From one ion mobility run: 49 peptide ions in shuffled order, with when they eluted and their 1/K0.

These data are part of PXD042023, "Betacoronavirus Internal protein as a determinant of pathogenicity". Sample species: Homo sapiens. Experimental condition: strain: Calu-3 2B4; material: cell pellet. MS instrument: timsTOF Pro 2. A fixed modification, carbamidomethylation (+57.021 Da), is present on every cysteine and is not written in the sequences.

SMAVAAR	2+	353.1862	8.6	0.712
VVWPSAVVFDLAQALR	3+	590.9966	57.7	0.914
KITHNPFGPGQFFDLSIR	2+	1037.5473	42.2	1.214
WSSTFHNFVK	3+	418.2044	27.3	0.798
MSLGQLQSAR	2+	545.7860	26.4	0.879
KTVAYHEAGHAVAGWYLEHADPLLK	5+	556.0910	36.4	0.908
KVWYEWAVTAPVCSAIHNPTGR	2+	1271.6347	41.1	1.332
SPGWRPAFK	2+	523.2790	21.1	0.865
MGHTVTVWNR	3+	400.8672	19.3	0.745
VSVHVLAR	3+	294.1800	16.5	0.702
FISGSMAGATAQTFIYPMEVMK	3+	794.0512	50.3	1.030
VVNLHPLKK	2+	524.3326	11.9	0.888
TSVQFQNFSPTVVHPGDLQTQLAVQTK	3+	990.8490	42.9	1.087
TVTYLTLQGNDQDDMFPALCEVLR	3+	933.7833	53.6	1.003
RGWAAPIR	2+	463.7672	17.5	0.814
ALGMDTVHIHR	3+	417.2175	21.0	0.726
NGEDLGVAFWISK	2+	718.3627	46.1	0.980
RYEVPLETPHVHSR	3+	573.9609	19.8	0.894
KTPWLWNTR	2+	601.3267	29.9	0.945
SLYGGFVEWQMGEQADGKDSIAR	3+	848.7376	42.6	1.091
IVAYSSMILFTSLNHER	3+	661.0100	44.9	0.963
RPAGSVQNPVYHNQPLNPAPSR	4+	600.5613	21.3	0.885
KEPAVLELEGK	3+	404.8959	24.2	0.751
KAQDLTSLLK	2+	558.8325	29.3	0.889
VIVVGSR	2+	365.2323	15.2	0.727
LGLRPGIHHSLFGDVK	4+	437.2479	27.3	0.841
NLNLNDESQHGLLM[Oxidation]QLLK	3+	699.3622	43.1	0.914
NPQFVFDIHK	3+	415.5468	32.7	0.721
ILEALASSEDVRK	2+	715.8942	26.5	1.052
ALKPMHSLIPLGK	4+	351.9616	28.8	0.744
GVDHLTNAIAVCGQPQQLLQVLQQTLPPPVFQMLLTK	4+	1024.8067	58.5	1.036
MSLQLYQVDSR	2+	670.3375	36.5	0.970
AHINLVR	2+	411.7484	12.5	0.790
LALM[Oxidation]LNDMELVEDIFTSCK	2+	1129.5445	56.1	1.255
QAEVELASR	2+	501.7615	16.6	0.844
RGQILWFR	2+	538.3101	32.8	0.888
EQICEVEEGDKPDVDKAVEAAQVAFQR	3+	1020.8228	40.9	1.081
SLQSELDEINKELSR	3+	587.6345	43.1	0.884
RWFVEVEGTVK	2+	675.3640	32.9	0.969
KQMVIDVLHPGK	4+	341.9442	25.3	0.726
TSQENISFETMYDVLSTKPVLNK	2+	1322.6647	48.0	1.390
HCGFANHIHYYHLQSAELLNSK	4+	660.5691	28.7	0.937
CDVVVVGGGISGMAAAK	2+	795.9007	36.7	1.064
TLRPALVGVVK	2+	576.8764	26.8	0.959
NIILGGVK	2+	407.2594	26.2	0.774
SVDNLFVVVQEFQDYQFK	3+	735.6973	55.1	0.955
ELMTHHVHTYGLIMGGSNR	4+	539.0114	25.7	0.833
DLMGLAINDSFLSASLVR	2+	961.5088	55.3	1.187
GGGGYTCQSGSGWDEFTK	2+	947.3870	32.2	1.098